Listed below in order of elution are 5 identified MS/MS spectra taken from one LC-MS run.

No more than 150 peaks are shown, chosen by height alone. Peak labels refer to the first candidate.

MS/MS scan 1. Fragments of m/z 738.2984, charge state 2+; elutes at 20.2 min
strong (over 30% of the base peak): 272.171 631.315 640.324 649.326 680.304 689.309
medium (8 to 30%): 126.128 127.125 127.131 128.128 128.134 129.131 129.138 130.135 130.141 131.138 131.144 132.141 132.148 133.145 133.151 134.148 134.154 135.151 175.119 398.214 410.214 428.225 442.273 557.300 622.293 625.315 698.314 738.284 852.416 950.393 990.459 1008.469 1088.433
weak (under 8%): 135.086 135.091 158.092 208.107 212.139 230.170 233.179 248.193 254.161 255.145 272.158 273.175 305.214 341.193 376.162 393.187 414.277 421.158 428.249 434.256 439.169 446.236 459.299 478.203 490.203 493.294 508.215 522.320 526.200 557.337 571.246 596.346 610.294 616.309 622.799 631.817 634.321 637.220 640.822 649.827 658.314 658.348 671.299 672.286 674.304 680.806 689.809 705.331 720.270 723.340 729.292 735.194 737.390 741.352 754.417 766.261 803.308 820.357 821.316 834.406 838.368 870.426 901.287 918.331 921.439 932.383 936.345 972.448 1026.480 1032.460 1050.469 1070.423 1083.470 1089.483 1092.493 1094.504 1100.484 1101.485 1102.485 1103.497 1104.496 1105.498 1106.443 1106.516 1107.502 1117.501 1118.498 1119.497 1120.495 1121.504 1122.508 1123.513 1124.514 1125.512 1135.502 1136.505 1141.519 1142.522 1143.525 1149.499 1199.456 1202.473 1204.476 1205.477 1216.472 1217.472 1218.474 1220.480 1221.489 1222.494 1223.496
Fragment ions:
175.119	y1
272.171	y2
439.169	y3
526.200	y4
442.273	b1
557.300	b2
950.393	b5
158.092	y1-NH3
254.161	y2-H2O
255.145	y2-NH3
341.193	y3-H3PO4
421.158	y3-H2O
428.225	y4-H3PO4
720.270	y6-H2O
821.316	y7-H3PO4
901.287	y7-H2O
936.345	y8-H3PO4
852.416	b5-H3PO4
932.383	b5-H2O
1106.443	b7-H3PO4
414.277	a1
689.309	prec-H3PO4^2+
729.292	prec-H2O^2+
305.214	cleaved tag
126.128	reporter
127.125	reporter
127.131	reporter
128.128	reporter
128.134	reporter
129.131	reporter
129.138	reporter
130.135	reporter
130.141	reporter
131.138	reporter
131.144	reporter
132.141	reporter
132.148	reporter
133.145	reporter
133.151	reporter
134.148	reporter
134.154	reporter
135.151	reporter
273.175	y2 isotope
689.809	prec-H3PO4^2+ isotope
Best hit: [TMTpro]-HDT[Phospho]PDSS[Phospho]PR [98%]
Chemical formula: C48[13C]7H89N15[15N]2O26P2
Error: +0.5 ppm
Explained intensity: 43%
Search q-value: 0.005
Protein: BUD13 homolog (BUD13, Q9BRD0)
Position in protein: 121-129
Residues the ladder does not order: T3-D5

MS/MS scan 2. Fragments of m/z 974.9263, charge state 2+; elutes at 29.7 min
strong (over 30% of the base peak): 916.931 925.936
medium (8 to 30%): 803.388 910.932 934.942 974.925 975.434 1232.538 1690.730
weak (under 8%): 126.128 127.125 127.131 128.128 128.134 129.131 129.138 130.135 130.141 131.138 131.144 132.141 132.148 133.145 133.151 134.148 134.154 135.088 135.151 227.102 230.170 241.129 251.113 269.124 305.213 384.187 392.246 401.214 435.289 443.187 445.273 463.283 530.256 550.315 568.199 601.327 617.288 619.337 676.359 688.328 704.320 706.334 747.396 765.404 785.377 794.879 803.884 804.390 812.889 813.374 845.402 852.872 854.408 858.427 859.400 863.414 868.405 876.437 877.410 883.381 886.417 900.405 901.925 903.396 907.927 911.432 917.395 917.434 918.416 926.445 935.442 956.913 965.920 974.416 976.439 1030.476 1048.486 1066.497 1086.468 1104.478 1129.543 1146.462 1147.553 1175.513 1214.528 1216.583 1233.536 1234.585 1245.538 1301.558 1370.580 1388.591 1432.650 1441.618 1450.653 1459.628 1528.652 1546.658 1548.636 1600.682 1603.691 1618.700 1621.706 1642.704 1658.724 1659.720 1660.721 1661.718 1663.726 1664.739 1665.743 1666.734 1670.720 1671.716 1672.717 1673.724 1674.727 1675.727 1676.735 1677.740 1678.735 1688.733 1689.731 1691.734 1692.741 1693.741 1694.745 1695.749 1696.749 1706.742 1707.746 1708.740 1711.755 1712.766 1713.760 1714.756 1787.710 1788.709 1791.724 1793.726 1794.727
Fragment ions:
401.214	y3
530.256	y4
617.288	y5
704.320	y6
803.388	y7
918.416	y8
1104.478	y10
1175.513	y11
1232.538	y12
392.246	b1
463.283	b2
550.315	b3
1146.462	b9
1245.538	b10
1548.636	b13
852.872	b14^2+
917.395	b15^2+
227.102	y2-H2O
384.187	y3-NH3
785.377	y7-H2O
900.405	y8-H2O
1086.468	y10-H2O
1214.528	y12-H2O
1301.558	y13-H3PO4
1388.591	y14-H3PO4
1459.628	y15-H3PO4
445.273	b2-H2O
619.337	b4-H3PO4
676.359	b5-H3PO4
747.396	b6-H3PO4
876.437	b7-H3PO4
1048.486	b9-H3PO4
1147.553	b10-H3PO4
1234.585	b11-H3PO4
1450.653	b13-H3PO4
868.405	b15-H3PO4^2+
435.289	a2
925.936	prec-H3PO4^2+
965.920	prec-H2O^2+
974.925	prec^2+
305.213	cleaved tag
126.128	reporter
127.125	reporter
127.131	reporter
128.128	reporter
128.134	reporter
129.131	reporter
129.138	reporter
130.135	reporter
130.141	reporter
131.138	reporter
131.144	reporter
132.141	reporter
132.148	reporter
133.145	reporter
133.151	reporter
134.148	reporter
134.154	reporter
135.151	reporter
804.390	y7 isotope
926.445	prec-H3PO4^2+ isotope
975.434	prec^2+ isotope
1233.536	y12 isotope
Best hit: [TMTpro]-SASS[Phospho]GAEGDVSSEREP [98%]
Chemical formula: C68[13C]7H123N20[15N]2O36P
Error: -0.2 ppm
Explained intensity: 61%
Protein: D-aminoacyl-tRNA deacylase 1 (DTD1, Q8TEA8)
Position in protein: 194-209
Residues the ladder does not order: E7-G8

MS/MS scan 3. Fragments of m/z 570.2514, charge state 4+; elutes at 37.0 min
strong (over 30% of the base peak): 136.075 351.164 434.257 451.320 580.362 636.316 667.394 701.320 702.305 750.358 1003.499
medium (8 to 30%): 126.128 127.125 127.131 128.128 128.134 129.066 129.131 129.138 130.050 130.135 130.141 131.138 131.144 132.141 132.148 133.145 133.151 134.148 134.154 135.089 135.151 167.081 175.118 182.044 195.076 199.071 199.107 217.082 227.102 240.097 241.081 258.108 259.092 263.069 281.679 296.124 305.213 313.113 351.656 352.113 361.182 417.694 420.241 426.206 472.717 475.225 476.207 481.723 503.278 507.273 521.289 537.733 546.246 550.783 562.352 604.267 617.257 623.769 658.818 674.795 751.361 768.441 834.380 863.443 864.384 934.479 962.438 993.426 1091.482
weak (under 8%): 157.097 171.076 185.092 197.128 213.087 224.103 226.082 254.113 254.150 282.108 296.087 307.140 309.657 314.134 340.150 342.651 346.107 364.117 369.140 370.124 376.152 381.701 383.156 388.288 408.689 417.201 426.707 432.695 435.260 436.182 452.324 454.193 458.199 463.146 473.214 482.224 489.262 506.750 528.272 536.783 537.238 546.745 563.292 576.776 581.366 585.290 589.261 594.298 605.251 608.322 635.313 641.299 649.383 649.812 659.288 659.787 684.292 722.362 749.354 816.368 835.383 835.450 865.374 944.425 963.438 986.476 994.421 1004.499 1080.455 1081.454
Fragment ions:
175.118	y1
361.182	y3
475.225	y4
604.267	y5
701.320	y6
351.164	y6^2+
864.384	y7
432.695	y7^2+
993.426	y8
1080.455	y9
589.261	y10^2+
420.241	b1
507.273	b2
636.316	b3
750.358	b4
863.443	b5
934.479	b6
458.199	y4-NH3
684.292	y6-NH3
342.651	y6-NH3^2+
623.769	y11-H3PO4^2+
659.288	y12-H3PO4^2+
489.262	b2-H2O
1003.499	b7-H3PO4
608.322	a3
722.362	a4
835.450	a5
157.097	internal-PS-CO
167.081	internal-PS-H2O
185.092	internal-PS
199.071	internal-SE-H2O
199.107	internal-PE-CO
217.082	internal-SE
227.102	internal-PE
296.124	internal-PSE-H2O
314.134	internal-PSE
136.075	imm Y
305.213	cleaved tag
126.128	reporter
127.125	reporter
127.131	reporter
128.128	reporter
128.134	reporter
129.131	reporter
129.138	reporter
130.135	reporter
130.141	reporter
131.138	reporter
131.144	reporter
132.141	reporter
132.148	reporter
133.145	reporter
133.151	reporter
134.148	reporter
134.154	reporter
135.151	reporter
659.787	y12-H3PO4^2+ isotope
751.361	b4 isotope
994.421	y8 isotope
1004.499	b7-H3PO4 isotope
1081.454	y9 isotope
Best hit: [TMTpro]-DSENLAS[Phospho]PSEYPENGER [99%]
Chemical formula: C85[13C]7H142N23[15N]2O40P
Error: +0.3 ppm
Explained intensity: 51%
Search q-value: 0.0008
Protein: Nuclear pore complex protein Nup98-Nup96 (NUP98, P52948)
Position in protein: 617-633
Residues the ladder does not order: G15-E16

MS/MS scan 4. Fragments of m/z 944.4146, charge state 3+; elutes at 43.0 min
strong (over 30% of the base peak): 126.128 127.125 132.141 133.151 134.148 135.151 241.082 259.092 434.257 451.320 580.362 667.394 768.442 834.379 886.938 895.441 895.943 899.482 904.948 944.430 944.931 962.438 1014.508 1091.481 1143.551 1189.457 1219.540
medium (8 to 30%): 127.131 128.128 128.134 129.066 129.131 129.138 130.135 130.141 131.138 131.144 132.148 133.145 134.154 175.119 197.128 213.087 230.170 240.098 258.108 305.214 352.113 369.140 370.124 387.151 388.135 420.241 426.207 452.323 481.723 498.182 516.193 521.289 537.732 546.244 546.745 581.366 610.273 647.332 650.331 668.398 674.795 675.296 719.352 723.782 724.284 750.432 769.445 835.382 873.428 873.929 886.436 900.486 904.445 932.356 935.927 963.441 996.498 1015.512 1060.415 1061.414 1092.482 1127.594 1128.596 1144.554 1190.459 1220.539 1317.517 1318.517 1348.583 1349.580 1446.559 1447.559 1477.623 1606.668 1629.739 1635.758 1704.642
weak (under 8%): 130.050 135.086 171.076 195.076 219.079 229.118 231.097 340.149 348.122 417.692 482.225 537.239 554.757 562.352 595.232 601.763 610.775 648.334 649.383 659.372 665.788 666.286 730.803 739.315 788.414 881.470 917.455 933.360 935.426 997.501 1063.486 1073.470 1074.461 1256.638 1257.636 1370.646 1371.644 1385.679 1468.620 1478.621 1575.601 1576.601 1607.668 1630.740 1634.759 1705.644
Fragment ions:
451.320	y1
580.362	y2
667.394	y3
768.442	y4
899.482	y5
1014.508	y6
1127.594	y7
1256.638	y8
1385.679	y9
434.257	b1
521.289	b2
650.331	b3
932.356	b5
1060.415	b6
1189.457	b7
1317.517	b8
1446.559	b9
1575.601	b10
1704.642	b11
562.352	y2-H2O
649.383	y3-H2O
750.432	y4-H2O
881.470	y5-H2O
996.498	y6-H2O
719.352	b4-H3PO4
834.379	b5-H3PO4
962.438	b6-H3PO4
1091.481	b7-H3PO4
1219.540	b8-H3PO4
1348.583	b9-H3PO4
1477.623	b10-H3PO4
1606.668	b11-H3PO4
229.118	internal-ID
231.097	internal-EE-CO
240.098	internal-QE-H2O
241.082	internal-EE-H2O
258.108	internal-QE
259.092	internal-EE
348.122	internal-DMT
369.140	internal-EQE-H2O
370.124	internal-EEE-H2O
387.151	internal-EQE
388.135	internal-EEE
516.193	internal-EQEE
305.214	cleaved tag
126.128	reporter
127.125	reporter
127.131	reporter
128.128	reporter
128.134	reporter
129.131	reporter
129.138	reporter
130.135	reporter
130.141	reporter
131.138	reporter
131.144	reporter
132.141	reporter
132.148	reporter
133.145	reporter
133.151	reporter
134.148	reporter
134.154	reporter
135.151	reporter
452.323	y1 isotope
581.366	y2 isotope
668.398	y3 isotope
769.445	y4 isotope
835.382	b5-H3PO4 isotope
900.486	y5 isotope
933.360	b5 isotope
963.441	b6-H3PO4 isotope
997.501	y6-H2O isotope
1015.512	y6 isotope
1061.414	b6 isotope
1092.482	b7-H3PO4 isotope
1128.596	y7 isotope
1190.459	b7 isotope
1220.539	b8-H3PO4 isotope
1257.636	y8 isotope
1318.517	b8 isotope
1349.580	b9-H3PO4 isotope
1447.559	b9 isotope
1478.621	b10-H3PO4 isotope
1576.601	b10 isotope
1607.668	b11-H3PO4 isotope
1705.644	b11 isotope
Best hit: [TMTpro]-ESES[Phospho]DQEQEEEIDMTSEK[TMTpro] [99%]
Chemical formula: C99[13C]14H182N23[15N]4O52PS
Error: -0.6 ppm
Explained intensity: 66%
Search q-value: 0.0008
Protein: Ankyrin-2 (ANK2, Q01484)
Position in protein: 1458-1475
Residues the ladder does not order: S4-D5

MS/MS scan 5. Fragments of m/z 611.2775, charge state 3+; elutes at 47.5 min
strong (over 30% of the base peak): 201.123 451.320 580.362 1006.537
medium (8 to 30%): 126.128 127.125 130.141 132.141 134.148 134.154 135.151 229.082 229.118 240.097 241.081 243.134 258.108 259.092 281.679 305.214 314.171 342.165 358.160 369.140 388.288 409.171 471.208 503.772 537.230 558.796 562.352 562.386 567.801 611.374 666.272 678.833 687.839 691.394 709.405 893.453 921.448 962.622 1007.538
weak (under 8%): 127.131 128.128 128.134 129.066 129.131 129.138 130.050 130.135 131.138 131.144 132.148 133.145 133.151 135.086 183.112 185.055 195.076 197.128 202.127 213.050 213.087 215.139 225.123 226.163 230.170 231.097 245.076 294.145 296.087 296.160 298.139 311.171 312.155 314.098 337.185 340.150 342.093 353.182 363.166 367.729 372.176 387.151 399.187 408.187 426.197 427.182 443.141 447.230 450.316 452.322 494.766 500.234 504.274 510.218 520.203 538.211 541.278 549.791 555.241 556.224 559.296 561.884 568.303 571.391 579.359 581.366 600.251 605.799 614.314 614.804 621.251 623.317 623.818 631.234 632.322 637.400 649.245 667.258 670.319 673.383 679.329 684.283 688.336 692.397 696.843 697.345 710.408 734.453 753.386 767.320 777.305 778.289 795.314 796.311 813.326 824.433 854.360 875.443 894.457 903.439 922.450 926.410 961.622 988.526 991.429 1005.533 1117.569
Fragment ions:
451.320	y1
226.163	y1^2+
580.362	y2
709.405	y3
824.433	y4
991.429	y5
229.082	b2
342.165	b3
471.208	b4
600.251	b5
562.352	y2-H2O
281.679	y2-H2O^2+
691.394	y3-H2O
893.453	y5-H3PO4
447.230	y5-H3PO4^2+
1006.537	y6-H3PO4
503.772	y6-H3PO4^2+
567.801	y7-H3PO4^2+
632.322	y8-H3PO4^2+
696.843	y9-H3PO4^2+
753.386	y10-H3PO4^2+
314.171	a3
201.123	internal-DL-CO
215.139	internal-LE-CO
225.123	internal-LE-H2O
229.118	internal-DL
231.097	internal-EE-CO
240.097	internal-EQ-H2O
241.081	internal-EE-H2O
243.134	internal-LE
245.076	internal-DE
258.108	internal-EQ
259.092	internal-EE
340.150	internal-DLE-H2O
358.160	internal-DLE
369.140	internal-EEQ-H2O
372.176	internal-LEE
387.151	internal-EEQ
500.234	internal-LEEQ
305.214	cleaved tag
126.128	reporter
127.125	reporter
127.131	reporter
128.128	reporter
128.134	reporter
129.131	reporter
129.138	reporter
130.135	reporter
130.141	reporter
131.138	reporter
131.144	reporter
132.141	reporter
132.148	reporter
133.145	reporter
133.151	reporter
134.148	reporter
134.154	reporter
135.151	reporter
202.127	internal-DL-CO isotope
452.322	y1 isotope
504.274	y6-H3PO4^2+ isotope
568.303	y7-H3PO4^2+ isotope
581.366	y2 isotope
692.397	y3-H2O isotope
697.345	y9-H3PO4^2+ isotope
710.408	y3 isotope
894.457	y5-H3PO4 isotope
1007.538	y6-H3PO4 isotope
Best hit: [Acetyl]-ADLEEQLS[Phospho]DEEK[TMTpro] [99%]
Chemical formula: C67[13C]7H120N15[15N]2O34P
Error: +0.5 ppm
Explained intensity: 66%
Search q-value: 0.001
Protein: F-actin-capping protein subunit alpha-2 (CAPZA2, P47755)
Position in protein: 2-13
Residues the ladder does not order: A1-D2, Q6-L7

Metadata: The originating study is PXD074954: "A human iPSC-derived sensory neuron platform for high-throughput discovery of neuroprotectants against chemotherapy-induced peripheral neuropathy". The sample comes from Homo sapiens. The sample: run type: fraction series; extract: Fe-NTA phosphopeptide enrichment; fraction: 5. Proteins were subjected to digestion with trypsin. Acquisition details: instrument Orbitrap Ascend, fragmentation HCD.